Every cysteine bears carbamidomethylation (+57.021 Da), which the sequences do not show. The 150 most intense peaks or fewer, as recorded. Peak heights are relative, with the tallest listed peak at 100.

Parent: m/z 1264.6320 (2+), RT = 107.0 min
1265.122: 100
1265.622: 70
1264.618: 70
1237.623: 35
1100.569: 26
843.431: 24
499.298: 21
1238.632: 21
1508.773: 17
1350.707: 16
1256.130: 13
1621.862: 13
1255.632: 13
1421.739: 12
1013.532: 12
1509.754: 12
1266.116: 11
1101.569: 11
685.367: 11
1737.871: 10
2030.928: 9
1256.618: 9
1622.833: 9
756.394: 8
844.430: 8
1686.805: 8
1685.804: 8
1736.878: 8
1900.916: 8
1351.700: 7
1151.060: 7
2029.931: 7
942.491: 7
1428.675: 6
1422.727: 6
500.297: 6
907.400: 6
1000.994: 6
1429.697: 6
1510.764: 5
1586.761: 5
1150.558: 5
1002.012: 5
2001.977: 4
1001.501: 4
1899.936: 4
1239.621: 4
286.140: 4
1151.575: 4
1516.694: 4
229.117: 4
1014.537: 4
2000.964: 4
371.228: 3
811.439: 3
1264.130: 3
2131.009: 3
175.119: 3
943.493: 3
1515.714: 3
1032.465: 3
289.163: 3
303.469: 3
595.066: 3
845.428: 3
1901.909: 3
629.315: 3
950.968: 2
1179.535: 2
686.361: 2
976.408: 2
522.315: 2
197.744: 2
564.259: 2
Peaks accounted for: 175.119 is y1 +R; 289.163 is y2 +N; 499.298 is y4 +PL; 685.367 is y6 +GE; 756.394 is y7 +A; 843.431 is y8 +S; 942.491 is y9 +V; 1013.532 is y10 +A; 1100.569 is y11 +S; 1237.623 is y12 +H; 1350.707 is y13 +L; 1421.739 is y14 +A; 1508.773 is y15 +S; 1621.862 is y16 +L; 811.439 is y16 2+; 1736.878 is y17 +D; 1899.936 is y18 +Y; 2000.964 is y19 +T; 1000.994 is y19 2+; 1150.558 is y22 2+ +GLE; 229.117 is b2 +VE; 286.140 is b3 +G; 629.315 is b6 +LET; 907.400 is b8 +YD; 1428.675 is b13; 1515.714 is b14 +S; 1586.761 is b15 +A; 1685.804 is b16 +V; 1900.916 is b19 +SAG; 950.968 is b19 2+; 2029.931 is b20 +E; 2001.977 is a20; 1255.632 is parent-H2O 2+; 500.297 is y4 isotope; 844.430 is y8 isotope; 845.428 is y8 2nd isotope; 943.493 is y9 isotope; 1001.501 is y19 2+ isotope; 1014.537 is y10 isotope; 1101.569 is y11 isotope; 1151.060 is y22 2+ isotope; 1238.632 is y12 isotope; 1256.130 is parent-H2O 2+ isotope; 1351.700 is y13 isotope; 1686.805 is b16 isotope; 1737.871 is y17 isotope; 1901.909 is b19 isotope; 2030.928 is b20 isotope
Plausible peptides:
* VEGLETYDLSALHSAVSAGEPLNR (0.99)
Formula: C109H174N30O39
Share of listed intensity explained: 55%
Bond coverage: 20 of 23
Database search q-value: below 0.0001
Source protein: Acyl-coenzyme A synthetase (BATR1942_12515, A0ABM5LZX6)
Observed mass: 2527.249 Da
Residues whose order the peaks leave open: V1-E2, L4-E5, P21-L22

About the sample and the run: In terms of species, the sample is from Bacillus atrophaeus ATCC 9372. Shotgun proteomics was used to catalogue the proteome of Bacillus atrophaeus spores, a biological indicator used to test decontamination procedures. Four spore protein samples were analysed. Digestion: trypsin. For these measurements the instrument was Q Exactive HF.